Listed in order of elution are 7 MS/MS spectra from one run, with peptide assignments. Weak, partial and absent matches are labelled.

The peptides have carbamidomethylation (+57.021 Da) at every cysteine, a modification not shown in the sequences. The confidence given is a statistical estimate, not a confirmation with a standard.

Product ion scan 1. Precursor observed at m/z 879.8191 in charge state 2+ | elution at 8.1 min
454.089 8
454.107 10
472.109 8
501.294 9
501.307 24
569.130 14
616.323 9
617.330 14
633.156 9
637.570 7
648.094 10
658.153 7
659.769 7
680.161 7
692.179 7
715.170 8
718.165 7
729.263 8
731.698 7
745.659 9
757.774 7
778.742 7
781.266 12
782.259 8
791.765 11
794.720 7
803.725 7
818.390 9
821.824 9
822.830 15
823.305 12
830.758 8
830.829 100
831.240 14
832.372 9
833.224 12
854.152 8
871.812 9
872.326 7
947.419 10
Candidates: {"GNDS(+79.97)DGEGESDDPEKK": 0.85}
Elemental formula: C64H100N19O37P; Mass error: -1.6 ppm; Cleavages seen: 6 of 15; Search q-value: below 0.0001; Residues the ladder does not order: G1-S4, G6-G8, S10-D11, P13-K16
Labelled peaks: 454.089 is b4, 501.307 is y4, 569.130 is b5, 616.323 is y5, 757.774 is b15-H3PO4++, 818.390 is y7, 830.829 is p-H3PO4++, 947.419 is y8

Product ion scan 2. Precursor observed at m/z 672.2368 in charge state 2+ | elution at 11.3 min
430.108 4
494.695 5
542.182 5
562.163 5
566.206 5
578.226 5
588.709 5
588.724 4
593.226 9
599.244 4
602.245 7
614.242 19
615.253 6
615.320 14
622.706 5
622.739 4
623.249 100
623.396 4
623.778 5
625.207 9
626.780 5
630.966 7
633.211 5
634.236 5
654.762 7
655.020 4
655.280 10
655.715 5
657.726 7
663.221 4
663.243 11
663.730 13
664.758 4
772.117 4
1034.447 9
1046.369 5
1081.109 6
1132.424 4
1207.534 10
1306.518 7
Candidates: {"AS(+79.97)GEHS(+79.97)PGSGAAR": 0.60}
Labelled peaks: 562.163 is b5, 615.320 is y7, 623.249 is p-H3PO4++, 663.243 is p-H2O++, 663.730 is p-NH3++

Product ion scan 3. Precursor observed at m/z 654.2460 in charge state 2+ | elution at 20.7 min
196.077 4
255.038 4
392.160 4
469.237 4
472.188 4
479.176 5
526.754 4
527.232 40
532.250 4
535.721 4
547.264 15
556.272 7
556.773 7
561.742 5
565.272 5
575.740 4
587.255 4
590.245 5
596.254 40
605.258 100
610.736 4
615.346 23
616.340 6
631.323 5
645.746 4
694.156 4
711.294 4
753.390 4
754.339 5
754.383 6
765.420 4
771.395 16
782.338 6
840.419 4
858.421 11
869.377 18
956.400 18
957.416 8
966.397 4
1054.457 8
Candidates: {"SS(+79.97)PSSS(+79.97)PTLER": 0.95}
Elemental formula: C46H80N14O26P2; Mass error: -5.3 ppm; Cleavages seen: 6 of 10; Residues the ladder does not order: P7-R11
Labelled peaks: 255.038 is b2, 527.232 is y9++, 561.742 is y10-H3PO4++, 605.258 is p-H3PO4++, 610.736 is y10++, 615.346 is y5, 645.746 is p-NH3++, 771.395 is y7-H3PO4, 782.338 is y6, 858.421 is y8-H3PO4, 869.377 is y7, 956.400 is y8

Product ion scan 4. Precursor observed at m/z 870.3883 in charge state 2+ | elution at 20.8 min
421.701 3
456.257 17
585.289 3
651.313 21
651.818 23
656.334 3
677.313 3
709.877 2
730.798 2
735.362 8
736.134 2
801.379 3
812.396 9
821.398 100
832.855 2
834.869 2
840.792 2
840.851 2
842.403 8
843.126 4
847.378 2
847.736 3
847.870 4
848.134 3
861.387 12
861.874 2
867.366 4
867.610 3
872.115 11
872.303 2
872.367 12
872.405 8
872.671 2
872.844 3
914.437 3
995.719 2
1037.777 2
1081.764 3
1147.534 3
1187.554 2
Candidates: {"ATVS(+79.97)PGPHAGEAEPPSR": 0.98}
Elemental formula: C70H111N22O28P; Mass error: -3.2 ppm; Cleavages seen: 7 of 16; Residues the ladder does not order: T2-S4, P5-G6, P7-A9, G10-E11, P14-R17
Labelled peaks: 421.701 is y8++, 456.257 is y4, 585.289 is y5, 651.313 is y13++, 651.818 is y13++ 13C, 656.334 is y6, 735.362 is y15-H3PO4++, 821.398 is p-H3PO4++, 834.869 is y16++, 842.403 is y8, 861.387 is p-H2O++, 861.874 is p-NH3++, 1147.534 is y11, 1187.554 is y12-NH3

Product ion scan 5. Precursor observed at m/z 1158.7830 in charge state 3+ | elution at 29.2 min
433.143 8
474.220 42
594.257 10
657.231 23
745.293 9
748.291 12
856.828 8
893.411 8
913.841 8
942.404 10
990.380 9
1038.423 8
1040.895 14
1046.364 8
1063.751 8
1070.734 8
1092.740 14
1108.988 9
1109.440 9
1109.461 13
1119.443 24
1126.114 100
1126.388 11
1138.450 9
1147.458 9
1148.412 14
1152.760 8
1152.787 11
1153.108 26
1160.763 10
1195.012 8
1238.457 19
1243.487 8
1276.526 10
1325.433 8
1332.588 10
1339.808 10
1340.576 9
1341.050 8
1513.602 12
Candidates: unidentified

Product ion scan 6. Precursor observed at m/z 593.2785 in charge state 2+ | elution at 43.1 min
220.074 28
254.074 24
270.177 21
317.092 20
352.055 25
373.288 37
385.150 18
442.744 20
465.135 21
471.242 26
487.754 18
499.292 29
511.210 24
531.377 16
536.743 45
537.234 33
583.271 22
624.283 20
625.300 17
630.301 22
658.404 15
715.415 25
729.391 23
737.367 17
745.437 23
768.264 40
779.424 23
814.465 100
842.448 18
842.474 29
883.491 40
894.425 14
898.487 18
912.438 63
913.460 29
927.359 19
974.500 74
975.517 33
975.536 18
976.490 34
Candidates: {"LCS(+79.97)SEVGLLK": 0.95, "LCSS(+79.97)EVGLLK": 0.05}
Same sequence; the site is what is uncertain.
Elemental formula: C47H85N12O19PS; Mass error: -7.4 ppm; Cleavages seen: 5 of 9; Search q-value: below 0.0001; Residues the ladder does not order: E5-G7, L8-K10
Labelled peaks for the leading candidate: 373.288 is y3, 487.754 is y9-H3PO4++, 536.743 is y9++, 658.404 is y6, 745.437 is y7, 814.465 is y8-H3PO4, 894.425 is y8-H2O, 912.438 is y8, 974.500 is y9-H3PO4

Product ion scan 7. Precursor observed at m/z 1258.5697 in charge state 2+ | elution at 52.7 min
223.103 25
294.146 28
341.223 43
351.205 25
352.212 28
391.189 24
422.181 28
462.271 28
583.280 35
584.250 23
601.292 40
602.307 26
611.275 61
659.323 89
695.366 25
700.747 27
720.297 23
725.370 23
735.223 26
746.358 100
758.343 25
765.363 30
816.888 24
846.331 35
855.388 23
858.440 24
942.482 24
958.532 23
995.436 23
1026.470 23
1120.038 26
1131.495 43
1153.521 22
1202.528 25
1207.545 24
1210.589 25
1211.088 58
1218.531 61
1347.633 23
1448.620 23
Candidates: {"LS(+79.97)PAYSLGSLTGASPCQSPCVQR": 0.25, "LSPAYSLGS(+79.97)LTGASPCQSPCVQR": 0.20, "LSPAYSLGSLT(+79.97)GASPCQSPCVQR": 0.20, "LSPAYS(+79.97)LGSLTGASPCQSPCVQR": 0.20}
Same sequence; the site is what is uncertain.
Labelled peaks for the leading candidate: 351.205 is b4-H3PO4, 601.292 is b6-H3PO4, 659.323 is y5, 746.358 is y6, 858.440 is b9-H3PO4, 1131.495 is y9, 1218.531 is y10

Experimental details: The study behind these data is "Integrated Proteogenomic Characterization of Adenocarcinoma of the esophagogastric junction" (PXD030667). The sample comes from Homo sapiens. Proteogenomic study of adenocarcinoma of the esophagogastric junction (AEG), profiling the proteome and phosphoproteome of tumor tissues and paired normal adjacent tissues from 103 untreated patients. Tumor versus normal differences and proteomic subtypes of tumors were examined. enzyme=trypsin. Instrument of acquisition: autoflex.